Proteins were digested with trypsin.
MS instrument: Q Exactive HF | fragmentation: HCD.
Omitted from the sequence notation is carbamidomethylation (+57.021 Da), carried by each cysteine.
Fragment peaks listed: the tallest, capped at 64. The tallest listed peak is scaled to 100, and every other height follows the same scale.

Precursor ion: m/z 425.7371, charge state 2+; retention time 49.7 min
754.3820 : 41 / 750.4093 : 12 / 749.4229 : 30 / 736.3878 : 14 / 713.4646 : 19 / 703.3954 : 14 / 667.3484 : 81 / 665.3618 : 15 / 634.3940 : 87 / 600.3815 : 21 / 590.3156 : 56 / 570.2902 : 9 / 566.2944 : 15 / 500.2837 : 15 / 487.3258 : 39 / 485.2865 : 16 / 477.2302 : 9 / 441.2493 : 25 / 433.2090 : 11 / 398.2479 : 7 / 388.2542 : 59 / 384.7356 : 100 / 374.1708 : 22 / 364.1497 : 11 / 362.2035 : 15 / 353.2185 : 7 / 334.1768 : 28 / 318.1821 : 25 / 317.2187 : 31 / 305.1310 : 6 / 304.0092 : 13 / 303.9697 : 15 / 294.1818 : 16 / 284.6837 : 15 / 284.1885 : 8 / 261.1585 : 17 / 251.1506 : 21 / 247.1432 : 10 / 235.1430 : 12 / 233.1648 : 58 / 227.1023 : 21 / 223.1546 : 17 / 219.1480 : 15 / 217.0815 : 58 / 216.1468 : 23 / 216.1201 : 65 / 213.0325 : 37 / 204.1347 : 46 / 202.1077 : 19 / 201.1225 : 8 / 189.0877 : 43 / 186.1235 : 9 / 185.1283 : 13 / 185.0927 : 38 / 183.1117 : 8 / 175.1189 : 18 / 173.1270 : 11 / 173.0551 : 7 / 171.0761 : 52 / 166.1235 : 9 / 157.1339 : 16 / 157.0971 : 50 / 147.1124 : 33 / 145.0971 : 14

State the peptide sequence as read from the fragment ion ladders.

From precursor m/z 425.7371 and charge 2+, the neutral mass comes to 849.460 Da.

y ions, from the C-terminus, starting at water plus a proton (19.018):
y1 147.1124: +128.0946 = K
y2 204.1347: +57.0223 = G
y3 317.2187: +113.0840 = L/I
y4 388.2542: +71.0355 = A
y5 487.3258: +99.0716 = V
y6 634.3940: +147.0682 = F
y7 749.4229: +115.0289 = D
Gap from the last y ion to MH+: 101.04 = T

Stepping through the b ions from the N-terminus, beginning from a proton (1.007):
b2 217.0815: +216.0742 = perhaps D + T, or E + S (order unknown)
b3 364.1497: +147.0682 = F

Result: TDFVALGK, 849.460 Da (calculated). Caveat: nothing in these steps tells L from I.

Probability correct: 99%
Peak annotations:
* 147.1124 = y1
* 186.1235 = y2-H2O
* 189.0877 = a2
* 204.1347 = y2
* 217.0815 = b2
* 317.2187 = y3
* 318.1821 = internal FVA
* 364.1497 = b3
* 388.2542 = y4
* 433.2090 = internal DFVA
* 487.3258 = y5
* 634.3940 = y6
* 749.4229 = y7